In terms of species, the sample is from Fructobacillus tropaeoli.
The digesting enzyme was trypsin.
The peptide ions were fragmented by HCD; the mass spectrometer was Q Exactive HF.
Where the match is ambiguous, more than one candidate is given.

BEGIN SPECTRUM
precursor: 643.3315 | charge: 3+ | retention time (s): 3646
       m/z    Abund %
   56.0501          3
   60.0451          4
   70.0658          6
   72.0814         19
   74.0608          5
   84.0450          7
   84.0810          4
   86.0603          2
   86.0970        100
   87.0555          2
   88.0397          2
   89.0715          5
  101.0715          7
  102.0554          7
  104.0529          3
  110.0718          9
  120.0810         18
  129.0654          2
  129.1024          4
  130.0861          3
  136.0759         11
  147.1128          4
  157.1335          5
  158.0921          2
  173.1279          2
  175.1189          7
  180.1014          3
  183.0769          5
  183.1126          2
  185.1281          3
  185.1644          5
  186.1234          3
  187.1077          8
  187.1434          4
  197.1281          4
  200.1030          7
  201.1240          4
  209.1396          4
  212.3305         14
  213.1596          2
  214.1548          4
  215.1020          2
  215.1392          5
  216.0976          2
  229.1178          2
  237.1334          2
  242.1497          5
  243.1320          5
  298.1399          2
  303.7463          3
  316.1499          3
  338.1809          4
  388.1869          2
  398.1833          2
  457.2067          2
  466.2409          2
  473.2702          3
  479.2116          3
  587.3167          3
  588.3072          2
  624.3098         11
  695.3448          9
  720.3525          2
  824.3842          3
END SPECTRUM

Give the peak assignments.
175.1189: y1+ +R
338.1809: y2+ +Y
466.2409: y3+ +Q
624.3098: y5+ +GT
695.3448: y6+ +A
824.3842: y7+ +E
242.1497: b2+ +QI
720.3525: b6+
158.0921: y1-NH3+
388.1869: b3-NH3+
587.3167: b5-H2O+
588.3072: b5-NH3+
101.0715: a1+
214.1548: a2+
129.0654: internal-AG
157.1335: internal-AL-CO
173.1279: internal-SI-CO
183.1126: internal-SI-H2O
185.1281: internal-AL
201.1240: internal-SI
215.1392: internal-LE-CO
229.1178: internal-ID
243.1320: internal-LE
298.1399: internal-SID-H2O
316.1499: internal-SID
479.2116: internal-YSID
60.0451: imm(S)
74.0608: imm(T)
84.0450: imm(E-H2O)
86.0970: imm(L/I)
88.0397: imm(D)
102.0554: imm(E)
136.0759: imm(Y)

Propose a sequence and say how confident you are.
{"QIYSIDISALEAGTQYR": 0.99}

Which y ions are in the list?
y1, y2, y3, y5, y6 and y7.